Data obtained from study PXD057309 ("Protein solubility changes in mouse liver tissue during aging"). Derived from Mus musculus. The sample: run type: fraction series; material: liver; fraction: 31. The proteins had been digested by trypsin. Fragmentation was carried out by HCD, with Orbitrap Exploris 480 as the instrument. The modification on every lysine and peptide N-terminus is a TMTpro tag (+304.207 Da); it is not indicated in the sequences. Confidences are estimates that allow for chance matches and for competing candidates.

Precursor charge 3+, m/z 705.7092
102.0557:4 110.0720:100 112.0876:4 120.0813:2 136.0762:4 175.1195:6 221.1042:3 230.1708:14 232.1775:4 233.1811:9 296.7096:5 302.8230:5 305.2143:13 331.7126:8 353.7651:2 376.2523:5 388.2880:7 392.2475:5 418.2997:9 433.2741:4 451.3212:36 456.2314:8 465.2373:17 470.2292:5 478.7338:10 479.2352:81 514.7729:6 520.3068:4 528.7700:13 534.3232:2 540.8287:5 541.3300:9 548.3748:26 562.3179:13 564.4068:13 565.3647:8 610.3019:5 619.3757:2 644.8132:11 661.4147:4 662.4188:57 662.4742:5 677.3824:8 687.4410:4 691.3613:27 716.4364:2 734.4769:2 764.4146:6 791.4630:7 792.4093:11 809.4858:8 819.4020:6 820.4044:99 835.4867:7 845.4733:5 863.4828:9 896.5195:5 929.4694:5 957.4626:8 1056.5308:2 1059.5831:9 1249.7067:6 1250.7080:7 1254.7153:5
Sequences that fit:
- AGEEEHVYSFPNK	99%
Elemental formula: C83[13C]14H145N19[15N]4O29 | Theoretical neutral mass: 2114.0930 Da | Error: +6.0 ppm | Share of listed intensity explained: 68% | Bonds covered: 12 of 12 | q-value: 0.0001 | Taxon: Mus musculus | Precursor neutral mass: 2114.106 Da | Order not shown by the fragments: none
Fragment ions: 102.0557 = Imm-E | 110.0720 = Imm-H | 120.0813 = Imm-F | 136.0762 = Imm-Y | 305.2143 = whole tag | 331.7126 = y3²⁺ | 376.2523 = b1 | 433.2741 = b2 | 451.3212 = y1 | 470.2292 = b6-H2O²⁺ | 479.2352 = b6²⁺ | 528.7700 = b7²⁺ | 534.3232 = a3 | 562.3179 = b3 | 565.3647 = y2 | 610.3019 = b8²⁺ | 644.8132 = b9-H2O²⁺ | 662.4188 = y3 | 691.3613 = b4 | 792.4093 = a5 | 809.4858 = y4 | 820.4044 = b5 | 896.5195 = y5 | 929.4694 = a6 | 957.4626 = b6 | 1056.5308 = b7 | 1059.5831 = y6